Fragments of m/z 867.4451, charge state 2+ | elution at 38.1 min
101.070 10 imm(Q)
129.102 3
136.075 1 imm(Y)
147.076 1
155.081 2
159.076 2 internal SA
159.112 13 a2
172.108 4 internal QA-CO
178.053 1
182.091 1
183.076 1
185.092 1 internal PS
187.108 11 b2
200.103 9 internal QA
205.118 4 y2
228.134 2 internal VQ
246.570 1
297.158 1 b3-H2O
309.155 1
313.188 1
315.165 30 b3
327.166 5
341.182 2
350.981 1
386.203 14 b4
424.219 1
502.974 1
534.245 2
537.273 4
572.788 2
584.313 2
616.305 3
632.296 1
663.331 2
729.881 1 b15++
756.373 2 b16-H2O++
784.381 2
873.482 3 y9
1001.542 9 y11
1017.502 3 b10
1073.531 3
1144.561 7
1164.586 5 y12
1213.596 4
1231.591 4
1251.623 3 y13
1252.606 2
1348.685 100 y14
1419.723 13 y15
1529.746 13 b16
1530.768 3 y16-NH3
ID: SVQAPSYGARPVSSAASV
How sure: 0.99
Runners-up: none found
Molecular formula: C74H120N22O26
Theoretical neutral mass: 1732.8744 Da
Mass error: +0.7 ppm
Bonds covered: 10 of 17
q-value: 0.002
Protein match: Keratin, type I cytoskeletal 18 (KRT18, P05783)
Order not shown by the fragments: S1-V2, G8-A9, P11-A15, S17-V18

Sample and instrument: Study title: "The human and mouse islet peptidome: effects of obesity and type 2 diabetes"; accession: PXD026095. The study's record names Homo sapiens and Mus musculus. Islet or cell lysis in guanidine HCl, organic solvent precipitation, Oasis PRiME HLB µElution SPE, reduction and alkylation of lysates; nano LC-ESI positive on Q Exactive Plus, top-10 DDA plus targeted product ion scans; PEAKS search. The experiment did not involve protease digestion of the sample.